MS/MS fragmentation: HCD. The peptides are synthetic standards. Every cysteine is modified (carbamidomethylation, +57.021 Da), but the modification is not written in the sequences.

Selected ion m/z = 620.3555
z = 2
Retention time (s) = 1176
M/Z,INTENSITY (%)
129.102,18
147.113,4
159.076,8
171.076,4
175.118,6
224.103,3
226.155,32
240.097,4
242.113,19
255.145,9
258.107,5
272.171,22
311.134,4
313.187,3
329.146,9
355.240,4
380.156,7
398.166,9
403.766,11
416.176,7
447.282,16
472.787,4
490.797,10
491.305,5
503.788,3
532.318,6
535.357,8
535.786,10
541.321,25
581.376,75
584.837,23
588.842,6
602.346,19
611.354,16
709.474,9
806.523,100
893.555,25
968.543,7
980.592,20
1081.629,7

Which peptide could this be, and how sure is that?
ASTSSPKPLVPR (prob. 0.99)

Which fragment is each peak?
806.523 y7 | 581.376 y5 | 226.155 internal PK | 541.321 y10^2+ | 893.555 y8 | 584.837 y11^2+ | 272.171 y2 | 980.592 y9 | 242.113 b3-H2O | 611.354 prec-H2O^2+ | 447.282 y8^2+ | 403.766 y7^2+ | 490.797 y9^2+ | 329.146 b4-H2O | 709.474 y6 | 255.145 y2-NH3 | 159.076 b2 | 535.357 internal PKPLV | 968.543 b10 | 1081.629 y10 | 416.176 b5-H2O | 175.118 y1 | 532.318 y10-H2O^2+ | 355.240 y6^2+ | 313.187 internal SPK